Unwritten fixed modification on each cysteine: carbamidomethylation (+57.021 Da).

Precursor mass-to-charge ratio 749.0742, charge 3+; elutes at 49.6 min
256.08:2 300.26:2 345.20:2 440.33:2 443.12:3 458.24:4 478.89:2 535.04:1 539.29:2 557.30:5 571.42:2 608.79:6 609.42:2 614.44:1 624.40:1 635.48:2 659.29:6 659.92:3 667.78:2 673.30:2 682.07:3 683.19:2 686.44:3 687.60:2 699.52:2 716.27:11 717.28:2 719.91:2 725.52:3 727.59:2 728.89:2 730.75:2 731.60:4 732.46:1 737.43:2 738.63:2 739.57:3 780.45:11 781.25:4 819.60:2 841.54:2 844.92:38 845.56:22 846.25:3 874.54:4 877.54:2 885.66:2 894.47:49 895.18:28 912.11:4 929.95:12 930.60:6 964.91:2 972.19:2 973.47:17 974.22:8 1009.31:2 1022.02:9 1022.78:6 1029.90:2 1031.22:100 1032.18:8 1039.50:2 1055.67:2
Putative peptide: AIDSAVEELTFIAGQ(+0.98)KPVVTR
Certainty: 95%
Alternative assignments: nothing close
Cleavages seen: 10 of 20
Taxon: Bacillus subtilis
Measured neutral mass: 2244.201 Da
Residues the ladder does not order: A1-I2, F11-K16, P17-R21
Ions assigned: y19++ (1031.22); y16++ (894.47); y15++ (844.92); y18++ (973.47); y17++ (929.95); y13++ (716.27); y14++ (780.45); y19-H2O++ (1022.02); y11++ (608.79); y12++ (659.29); b6+ (557.30); b5+ (458.24); b7+ (686.44); y5+ (571.42); b6-H2O+ (539.29); b3+ (300.26)

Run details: Sample source (organism): Bacillus subtilis subsp. subtilis str. 168. Conditions of this sample: strain: 168 trp+; material: cells (intracellular proteins); extract: Lys-C digest; method: LTQ Orbitrap Elite, CID. Fragmentation mode: CID. Fragments were measured at unit resolution, so match them within 0.5 m/z.